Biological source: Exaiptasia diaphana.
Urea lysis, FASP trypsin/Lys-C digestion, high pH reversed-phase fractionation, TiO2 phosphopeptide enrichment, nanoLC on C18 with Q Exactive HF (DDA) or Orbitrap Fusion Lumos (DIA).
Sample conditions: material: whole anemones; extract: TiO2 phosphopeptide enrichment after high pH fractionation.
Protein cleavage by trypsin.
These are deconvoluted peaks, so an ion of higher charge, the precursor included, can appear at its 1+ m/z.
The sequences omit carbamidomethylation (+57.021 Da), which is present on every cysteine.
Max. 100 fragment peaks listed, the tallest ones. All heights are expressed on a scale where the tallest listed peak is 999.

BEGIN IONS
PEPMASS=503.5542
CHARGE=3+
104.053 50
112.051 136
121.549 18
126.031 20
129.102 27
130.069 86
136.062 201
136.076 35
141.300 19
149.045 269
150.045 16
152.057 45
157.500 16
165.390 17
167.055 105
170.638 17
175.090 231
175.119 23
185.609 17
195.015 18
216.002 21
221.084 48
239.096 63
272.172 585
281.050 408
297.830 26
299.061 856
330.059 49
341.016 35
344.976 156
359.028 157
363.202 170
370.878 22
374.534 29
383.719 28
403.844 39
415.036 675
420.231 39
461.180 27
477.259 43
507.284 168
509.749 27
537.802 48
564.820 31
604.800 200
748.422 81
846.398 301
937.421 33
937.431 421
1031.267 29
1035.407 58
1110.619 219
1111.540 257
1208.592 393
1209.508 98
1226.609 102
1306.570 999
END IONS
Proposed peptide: MAPPVS[+79.9663]PGPRS[+79.9663]PR
Match probability: 90%
Modified residues: phosphorylation on S6 and phosphorylation on S11
Theoretical neutral mass: 1507.6408 Da
Mass error: -0.0 ppm
Observed mass: 1507.641 Da
Labelled peaks: 175.119 -> y1 | 272.172 -> y2 | 846.398 -> y7 | 1209.508 -> y10 | 403.844 -> y10(3+) | 1306.570 -> y11 | 748.422 -> y7-H3PO4 | 1111.540 -> y10-H3PO4 | 1208.592 -> y11-H3PO4 | 604.800 -> y11-H3PO4(2+) | 175.090 -> a2 | 461.180 -> internal PPVS[+79.9663] | 104.053 -> M immonium